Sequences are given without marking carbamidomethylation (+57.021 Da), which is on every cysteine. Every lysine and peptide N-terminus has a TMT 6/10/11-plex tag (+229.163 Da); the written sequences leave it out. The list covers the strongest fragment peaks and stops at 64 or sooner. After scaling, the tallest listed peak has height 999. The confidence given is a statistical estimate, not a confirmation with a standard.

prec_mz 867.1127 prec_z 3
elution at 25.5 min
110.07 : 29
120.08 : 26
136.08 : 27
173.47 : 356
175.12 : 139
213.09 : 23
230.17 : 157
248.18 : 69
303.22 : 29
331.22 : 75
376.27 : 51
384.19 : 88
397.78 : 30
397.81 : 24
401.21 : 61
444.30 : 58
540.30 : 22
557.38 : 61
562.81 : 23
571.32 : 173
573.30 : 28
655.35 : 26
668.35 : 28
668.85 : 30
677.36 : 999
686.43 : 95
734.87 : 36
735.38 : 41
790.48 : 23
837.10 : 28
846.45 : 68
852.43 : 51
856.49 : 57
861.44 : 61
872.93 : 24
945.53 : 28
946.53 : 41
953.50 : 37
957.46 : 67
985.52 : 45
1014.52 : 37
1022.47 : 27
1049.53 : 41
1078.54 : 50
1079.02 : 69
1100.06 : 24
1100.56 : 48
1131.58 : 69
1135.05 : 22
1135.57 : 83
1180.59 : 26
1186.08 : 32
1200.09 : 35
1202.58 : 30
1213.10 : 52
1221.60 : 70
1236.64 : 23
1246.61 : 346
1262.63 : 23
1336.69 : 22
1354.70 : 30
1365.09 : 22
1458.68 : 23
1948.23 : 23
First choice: TLLECVGEDPDREGLLATPER
Conf.: 0.99
Not ruled out: none
Elemental formula: C107[13C]4H184N29[15N]O39S; Monoisotopic mass: 2598.3162 Da; Precursor error: +0.0 ppm; Explained intensity: 68%; Bond coverage: 16 of 20; Protein: GTP cyclohydrolase 1 (CTHT_0050480, G0SD20)
Annotated peaks: {"175.12": "y1", "401.21": "y3", "573.30": "y5", "856.49": "y8", "985.52": "y9", "571.32": "y10^2", "677.36": "y12^2", "734.87": "y13^2", "1135.05": "y20^2", "331.22": "b1", "444.30": "b2", "557.38": "b3", "686.43": "b4", "846.45": "b5", "945.53": "b6", "1131.58": "b8", "1246.61": "b9", "1458.68": "b11", "957.46": "b15^2", "1049.53": "b17^2", "1100.06": "b18^2", "1213.10": "b20^2", "384.19": "y3-NH3", "562.81": "y10-NH3^2", "1336.69": "y12-NH3", "668.35": "y12-H2O^2", "668.85": "y12-NH3^2", "303.22": "a1", "861.44": "prec-NH3^3", "213.09": "int. DP", "230.17": "intact tag", "735.38": "y13^2+i", "1100.56": "b18^2+i"}

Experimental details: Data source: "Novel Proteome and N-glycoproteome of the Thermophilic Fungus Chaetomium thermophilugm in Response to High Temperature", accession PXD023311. In terms of species, the sample is from Thermochaetoides thermophila. Sample conditions: strain: CGMCC 3.17990; material: mycelium; medium: CCM medium; time: 3 days growth; temperature: 30, 50 and 55 °C mixed in one TMT set; fraction: 5. The peptides result from digestion with trypsin. Peptides were fragmented with HCD and the spectra were recorded on Q Exactive Plus.